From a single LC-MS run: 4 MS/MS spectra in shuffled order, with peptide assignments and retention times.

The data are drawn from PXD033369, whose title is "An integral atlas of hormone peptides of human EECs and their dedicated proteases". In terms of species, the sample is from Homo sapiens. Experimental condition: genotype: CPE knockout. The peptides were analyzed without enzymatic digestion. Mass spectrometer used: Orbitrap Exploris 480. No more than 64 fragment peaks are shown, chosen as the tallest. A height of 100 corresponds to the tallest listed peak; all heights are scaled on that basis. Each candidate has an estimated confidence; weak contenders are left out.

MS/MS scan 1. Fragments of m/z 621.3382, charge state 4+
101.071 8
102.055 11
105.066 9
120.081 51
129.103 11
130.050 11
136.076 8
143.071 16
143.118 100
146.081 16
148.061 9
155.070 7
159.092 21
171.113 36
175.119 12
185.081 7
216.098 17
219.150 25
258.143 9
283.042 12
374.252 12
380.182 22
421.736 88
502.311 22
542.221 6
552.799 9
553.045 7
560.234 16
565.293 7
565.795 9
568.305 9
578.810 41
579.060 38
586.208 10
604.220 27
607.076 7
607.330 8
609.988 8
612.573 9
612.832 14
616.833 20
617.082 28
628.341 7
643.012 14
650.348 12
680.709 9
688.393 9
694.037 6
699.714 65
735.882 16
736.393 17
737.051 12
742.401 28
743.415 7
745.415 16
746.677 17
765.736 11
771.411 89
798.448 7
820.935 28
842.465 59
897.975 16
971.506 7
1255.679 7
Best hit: GLSQGLVDREKGLSAEPGWQAKR, very strong, 99%
Fragment ions: 175.119: y1 | 374.252: y3 | 502.311: y4 | 688.393: y5 | 745.415: y6 | 842.465: y7 | 421.736: y7++ | 971.506: y8 | 565.293: y10++ | 650.348: y12++ | 609.988: y16+++ | 643.012: y17+++ | 680.709: y18+++ | 699.714: y19+++ | 742.401: y20+++ | 771.411: y21+++ | 578.810: y21++++ | 171.113: b2 | 258.143: b3 | 820.935: b16++ | 897.975: b18++ | 612.832: y11-H2O++ | 143.118: a2 | 616.833: precursor-H2O++++ | 617.082: precursor-NH3++++ | 216.098: internal SQ | 101.071: immonium Q | 102.055: immonium E | 159.092: immonium W | 565.795: y10++ M+1 | 579.060: y21++++ M+1
tR = 42.7 min

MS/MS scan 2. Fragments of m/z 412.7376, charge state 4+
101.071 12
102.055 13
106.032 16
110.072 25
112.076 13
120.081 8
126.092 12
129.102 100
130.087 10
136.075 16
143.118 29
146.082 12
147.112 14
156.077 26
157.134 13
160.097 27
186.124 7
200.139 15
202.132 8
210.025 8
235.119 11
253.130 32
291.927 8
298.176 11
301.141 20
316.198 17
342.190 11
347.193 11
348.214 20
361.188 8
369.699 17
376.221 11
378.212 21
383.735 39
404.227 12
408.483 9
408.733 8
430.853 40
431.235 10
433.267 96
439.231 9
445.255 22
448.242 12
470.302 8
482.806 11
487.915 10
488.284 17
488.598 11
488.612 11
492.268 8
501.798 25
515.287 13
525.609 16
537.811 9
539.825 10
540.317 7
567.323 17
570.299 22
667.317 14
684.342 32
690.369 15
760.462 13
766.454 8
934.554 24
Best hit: GQRLDNVVAKKSVPH, very strong, 99%
Fragment ions: 156.077: y1 | 253.130: y2 | 439.231: y4 | 567.323: y5 | 348.214: y6++ | 766.454: y7 | 383.735: y7++ | 433.267: y8++ | 482.806: y9++ | 539.825: y10++ | 488.284: y13+++ | 342.190: b3 | 570.299: b5 | 684.342: b6 | 235.119: y2-H2O | 667.317: b6-NH3 | 408.483: precursor-NH3++++ | 101.071: immonium Q | 110.072: immonium H | 408.733: precursor-NH3++++ M+1
tR = 17.8 min

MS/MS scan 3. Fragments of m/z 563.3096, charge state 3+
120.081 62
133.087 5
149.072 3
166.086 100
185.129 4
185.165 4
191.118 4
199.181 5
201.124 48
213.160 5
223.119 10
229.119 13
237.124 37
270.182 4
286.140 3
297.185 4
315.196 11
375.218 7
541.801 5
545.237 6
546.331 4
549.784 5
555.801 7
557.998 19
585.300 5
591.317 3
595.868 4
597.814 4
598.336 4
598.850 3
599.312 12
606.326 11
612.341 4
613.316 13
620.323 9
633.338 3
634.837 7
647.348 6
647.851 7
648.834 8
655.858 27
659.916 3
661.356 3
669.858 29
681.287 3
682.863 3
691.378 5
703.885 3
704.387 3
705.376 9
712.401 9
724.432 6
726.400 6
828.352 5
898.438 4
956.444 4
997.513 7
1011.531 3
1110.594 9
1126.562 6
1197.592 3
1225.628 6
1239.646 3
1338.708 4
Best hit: DLGEEHFKGLVLIAF, very strong, 99%
Fragment ions: 166.086: y1 | 237.124: y2 | 229.119: b2 | 286.140: b3 | 681.287: b6 | 828.352: b7 | 956.444: b8 | 1126.562: b10 | 1225.628: b11 | 613.316: b11++ | 1338.708: b12 | 669.858: b12++ | 726.400: b13++ | 201.124: a2 | 185.129: internal IA | 185.165: internal LV-CO | 213.160: internal LV | 270.182: internal GLV | 120.081: immonium F
tR = 99.3 min

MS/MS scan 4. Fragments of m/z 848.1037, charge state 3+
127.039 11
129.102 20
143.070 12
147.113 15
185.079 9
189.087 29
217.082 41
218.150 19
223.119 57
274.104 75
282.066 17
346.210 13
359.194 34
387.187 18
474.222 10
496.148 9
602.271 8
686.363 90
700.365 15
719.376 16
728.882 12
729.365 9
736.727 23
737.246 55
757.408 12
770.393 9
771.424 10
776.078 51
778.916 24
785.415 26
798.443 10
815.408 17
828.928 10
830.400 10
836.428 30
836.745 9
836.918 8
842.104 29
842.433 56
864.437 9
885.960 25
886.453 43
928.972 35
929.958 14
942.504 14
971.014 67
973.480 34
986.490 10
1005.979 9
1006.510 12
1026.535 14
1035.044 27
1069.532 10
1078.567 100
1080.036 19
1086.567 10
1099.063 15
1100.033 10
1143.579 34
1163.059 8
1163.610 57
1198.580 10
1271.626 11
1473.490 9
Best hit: SEGLSQGLVDREKGLSAEPGWQAK, very strong, 99%
Fragment ions: 147.113: y1 | 218.150: y2 | 346.210: y3 | 686.363: y6 | 815.408: y7 | 886.453: y8 | 973.480: y9 | 1086.567: y10 | 1143.579: y11 | 778.916: y14++ | 836.428: y15++ | 885.960: y16++ | 942.504: y17++ | 971.014: y18++ | 1035.044: y19++ | 1078.567: y20++ | 1163.610: y22++ | 776.078: y22+++ | 217.082: b2 | 274.104: b3 | 387.187: b4 | 474.222: b5 | 602.271: b6 | 986.490: b10 | 1271.626: b12 | 700.365: b13++ | 728.882: b14++ | 785.415: b15++ | 828.928: b16++ | 864.437: b17++ | 928.972: b18++ | 1099.063: b21++ | 1198.580: b23++ | 129.102: y1-H2O | 1069.532: y10-NH3 | 770.393: y14-NH3++ | 1026.535: y19-NH3++ | 189.087: a2 | 359.194: a4 | 842.104: precursor-H2O+++ | 842.433: precursor-NH3+++
tR = 51.5 min